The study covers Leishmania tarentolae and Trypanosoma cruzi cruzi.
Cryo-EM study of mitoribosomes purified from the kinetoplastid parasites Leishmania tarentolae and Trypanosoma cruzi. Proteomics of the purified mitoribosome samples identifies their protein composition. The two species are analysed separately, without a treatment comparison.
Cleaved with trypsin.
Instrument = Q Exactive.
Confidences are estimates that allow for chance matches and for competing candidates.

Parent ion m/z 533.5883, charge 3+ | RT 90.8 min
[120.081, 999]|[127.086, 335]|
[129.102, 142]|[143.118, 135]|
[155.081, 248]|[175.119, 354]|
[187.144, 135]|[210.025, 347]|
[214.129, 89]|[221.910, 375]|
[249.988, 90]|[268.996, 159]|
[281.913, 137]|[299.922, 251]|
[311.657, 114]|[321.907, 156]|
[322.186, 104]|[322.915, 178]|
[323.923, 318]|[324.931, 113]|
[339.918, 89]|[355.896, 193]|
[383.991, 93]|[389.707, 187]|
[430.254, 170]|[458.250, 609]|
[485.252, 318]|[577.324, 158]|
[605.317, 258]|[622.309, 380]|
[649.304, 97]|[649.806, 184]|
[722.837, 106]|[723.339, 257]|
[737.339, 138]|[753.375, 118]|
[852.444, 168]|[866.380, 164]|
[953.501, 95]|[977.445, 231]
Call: RGPFFQEDHYFR (confident, 99%)
Mods: none | Formula: C75H99N21O19 | Mass error: +0.3 ppm | Share of listed intensity explained: 53% | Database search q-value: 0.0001 | Order not fixed by the main ion series: R1-G2, P3-F4
Peak assignments:
175.119  y(1)
322.186  y(2)
485.252  y(3)
622.309  y(4)
311.657  y(4)^2
737.339  y(5)
866.380  y(6)
214.129  b(2)
458.250  b(4)
605.317  b(5)
977.445  b(8)
430.254  a(4)
577.324  a(5)
127.086  int(GP-CO)
155.081  int(GP)
120.081  Imm-F